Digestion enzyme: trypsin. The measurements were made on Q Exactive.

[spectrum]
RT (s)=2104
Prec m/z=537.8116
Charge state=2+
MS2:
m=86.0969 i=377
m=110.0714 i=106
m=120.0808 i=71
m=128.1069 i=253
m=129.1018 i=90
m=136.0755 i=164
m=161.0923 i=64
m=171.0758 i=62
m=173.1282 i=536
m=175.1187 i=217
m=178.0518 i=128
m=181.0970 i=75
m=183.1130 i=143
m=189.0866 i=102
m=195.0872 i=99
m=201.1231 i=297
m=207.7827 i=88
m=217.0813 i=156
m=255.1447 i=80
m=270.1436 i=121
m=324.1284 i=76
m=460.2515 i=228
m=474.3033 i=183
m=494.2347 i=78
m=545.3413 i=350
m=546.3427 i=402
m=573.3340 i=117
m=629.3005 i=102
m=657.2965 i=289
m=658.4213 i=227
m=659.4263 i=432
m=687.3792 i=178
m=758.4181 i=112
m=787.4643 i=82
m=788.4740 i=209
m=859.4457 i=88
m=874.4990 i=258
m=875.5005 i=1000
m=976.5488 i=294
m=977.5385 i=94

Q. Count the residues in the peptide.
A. Residues: 10.

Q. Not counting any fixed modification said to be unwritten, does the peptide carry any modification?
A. No, none to report.

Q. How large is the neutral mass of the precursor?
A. The neutral mass is 1073.609 Da, from (m/z − 1.00728) × 2.

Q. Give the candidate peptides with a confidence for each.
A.
#1 VTSELATVVR	0.99

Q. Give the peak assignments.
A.
immonium L/I: 86.0969
a2: 173.1282
y1: 175.1187
b2-H2O: 183.1130
b2: 201.1231
b3-H2O: 270.1436
y4: 474.3033
y5: 545.3413
y6: 658.4213
y7: 787.4643
y8: 874.4990
Looks chimeric with: GHELGYPTANLSTPR (3+, m/z 538.27): b2 195.0872, b3 324.1284, y4 460.2515, b5 494.2347, y5 573.3340, b6 657.2965, y6 687.3792, y7 758.4181